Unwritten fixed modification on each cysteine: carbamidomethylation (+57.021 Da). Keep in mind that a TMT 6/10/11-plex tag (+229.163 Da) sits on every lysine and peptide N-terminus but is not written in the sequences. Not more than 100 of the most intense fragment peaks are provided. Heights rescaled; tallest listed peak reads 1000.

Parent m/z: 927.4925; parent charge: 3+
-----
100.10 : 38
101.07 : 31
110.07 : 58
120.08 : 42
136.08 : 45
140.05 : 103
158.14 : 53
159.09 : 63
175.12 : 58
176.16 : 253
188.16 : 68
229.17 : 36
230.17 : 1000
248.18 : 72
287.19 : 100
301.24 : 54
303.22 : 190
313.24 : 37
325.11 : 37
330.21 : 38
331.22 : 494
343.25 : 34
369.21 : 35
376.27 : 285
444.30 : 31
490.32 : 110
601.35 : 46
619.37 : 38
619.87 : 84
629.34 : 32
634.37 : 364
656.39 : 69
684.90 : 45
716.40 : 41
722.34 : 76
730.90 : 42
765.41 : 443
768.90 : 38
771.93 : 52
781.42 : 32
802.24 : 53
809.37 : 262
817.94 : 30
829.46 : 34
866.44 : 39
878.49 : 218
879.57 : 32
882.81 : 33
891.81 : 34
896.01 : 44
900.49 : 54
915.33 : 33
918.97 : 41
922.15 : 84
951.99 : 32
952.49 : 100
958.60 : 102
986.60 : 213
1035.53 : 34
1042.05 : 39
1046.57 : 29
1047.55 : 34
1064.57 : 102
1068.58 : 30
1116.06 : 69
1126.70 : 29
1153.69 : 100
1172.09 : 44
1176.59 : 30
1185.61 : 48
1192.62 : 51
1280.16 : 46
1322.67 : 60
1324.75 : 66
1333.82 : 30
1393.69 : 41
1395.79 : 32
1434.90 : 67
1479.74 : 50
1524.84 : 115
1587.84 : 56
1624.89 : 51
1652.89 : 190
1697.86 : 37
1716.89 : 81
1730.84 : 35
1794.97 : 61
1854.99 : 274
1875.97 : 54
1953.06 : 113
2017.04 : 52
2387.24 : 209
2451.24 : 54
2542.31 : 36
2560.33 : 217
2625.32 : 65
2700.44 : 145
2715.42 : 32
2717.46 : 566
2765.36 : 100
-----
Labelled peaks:
| m/z | ion |
|---|---|
| 376.27 | y1+ |
| 490.32 | y2+ |
| 634.37 | y4+ |
| 765.41 | y5+ |
| 878.49 | y6+ |
| 1064.57 | y7+ |
| 1192.62 | y8+ |
| 1479.74 | y11+ |
| 331.22 | b1+ |
| 629.34 | b4+ |
| 986.60 | b5+ |
| 1716.89 | b12+ |
| 951.99 | b13++ |
| 1046.57 | y7-H2O+ |
| 1047.55 | y7-NH3+ |
| 1324.75 | b9-CH4SO+ |
| 1395.79 | b10-CH4SO+ |
| 1524.84 | b11-CH4SO+ |
| 1652.89 | b12-CH4SO+ |
| 303.22 | a1+ |
| 601.35 | a4+ |
| 958.60 | a5+ |
| 656.39 | int. PSNK |
| 101.07 | imm(Q) |
| 159.09 | imm(W) |
| 230.17 | whole tag |
Best candidate: TPSNKPAM(ox)SAEQWIMGSNK (80%); else TPSNKP(ox)AMSAEQWIMGSNK (20%)
Positional isomers that this scan does not fully resolve.
From protein: Coronin (NEMVEDRAFT_v1g206544, A7S473) | Precursor neutral mass: 2779.456 Da

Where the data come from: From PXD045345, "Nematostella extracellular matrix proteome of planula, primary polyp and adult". The origin of the sample is Nematostella vectensis. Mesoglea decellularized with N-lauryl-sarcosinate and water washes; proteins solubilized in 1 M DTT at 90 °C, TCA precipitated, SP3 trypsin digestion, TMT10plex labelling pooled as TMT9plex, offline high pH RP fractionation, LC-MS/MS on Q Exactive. Sample details: material: decellularized mesoglea (extracellular matrix). Protease for the digest: trypsin. MS instrument: Q Exactive.